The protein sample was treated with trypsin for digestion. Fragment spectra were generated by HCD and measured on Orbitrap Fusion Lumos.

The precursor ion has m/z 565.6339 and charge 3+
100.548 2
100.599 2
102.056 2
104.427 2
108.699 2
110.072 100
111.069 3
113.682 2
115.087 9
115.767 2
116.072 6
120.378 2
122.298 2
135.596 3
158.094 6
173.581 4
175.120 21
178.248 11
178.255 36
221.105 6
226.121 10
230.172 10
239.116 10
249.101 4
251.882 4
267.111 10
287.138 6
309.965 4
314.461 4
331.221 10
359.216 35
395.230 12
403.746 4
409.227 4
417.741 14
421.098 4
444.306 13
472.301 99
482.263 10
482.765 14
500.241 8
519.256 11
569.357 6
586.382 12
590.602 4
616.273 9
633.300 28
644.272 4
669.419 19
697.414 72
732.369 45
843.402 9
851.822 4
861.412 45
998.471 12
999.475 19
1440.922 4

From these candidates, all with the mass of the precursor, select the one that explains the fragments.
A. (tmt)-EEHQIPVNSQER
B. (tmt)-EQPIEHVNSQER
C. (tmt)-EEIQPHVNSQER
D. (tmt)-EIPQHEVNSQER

Selected: D, (tmt)-EIPQHEVNSQER.

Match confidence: 0.99
Fragment annotation: 102.056 [imm E], 110.072 [imm H], 158.094 [y1-NH3], 175.120 [y1], 226.121 [int. PQ], 230.172 [intact tag], 239.116 [int. HE-CO], 249.101 [int. HE-H2O], 267.111 [int. HE], 287.138 [y2-NH3], 331.221 [a1], 359.216 [b1], 409.227 [b5-NH3++], 417.741 [b5++], 444.306 [a2], 472.301 [b2], 482.263 [b6++], 519.256 [y4], 569.357 [b3], 616.273 [y5-NH3], 633.300 [y5], 669.419 [a4], 697.414 [b4], 732.369 [y6], 843.402 [y7-H2O], 861.412 [y7], 998.471 [y8]